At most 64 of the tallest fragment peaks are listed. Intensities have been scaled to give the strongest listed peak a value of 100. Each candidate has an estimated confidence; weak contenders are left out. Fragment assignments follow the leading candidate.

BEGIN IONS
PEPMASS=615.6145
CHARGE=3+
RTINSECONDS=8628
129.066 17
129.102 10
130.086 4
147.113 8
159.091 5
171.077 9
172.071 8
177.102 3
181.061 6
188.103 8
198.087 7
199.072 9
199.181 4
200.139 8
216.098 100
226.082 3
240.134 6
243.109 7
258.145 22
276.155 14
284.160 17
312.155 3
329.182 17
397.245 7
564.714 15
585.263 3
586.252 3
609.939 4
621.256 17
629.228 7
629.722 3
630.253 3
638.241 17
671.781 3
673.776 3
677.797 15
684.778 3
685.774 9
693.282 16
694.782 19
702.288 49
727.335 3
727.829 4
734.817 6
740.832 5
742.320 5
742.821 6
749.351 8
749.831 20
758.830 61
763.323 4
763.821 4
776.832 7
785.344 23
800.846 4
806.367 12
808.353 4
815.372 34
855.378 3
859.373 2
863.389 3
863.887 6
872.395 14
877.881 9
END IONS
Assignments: no ion series assigned
Putative IDs: not identified

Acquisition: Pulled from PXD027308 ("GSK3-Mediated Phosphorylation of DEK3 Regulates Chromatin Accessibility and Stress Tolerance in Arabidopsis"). The sample comes from Arabidopsis thaliana. Conditions of this sample: material: seedling nuclei; time: 10 days old; genotype: DEK3-GFP wild type; treatment: GFP immunoprecipitation; extract: anti-GFP pull-down of cross-linked nuclear extract. Proteins were digested with trypsin. Instrument: Q Exactive, HCD.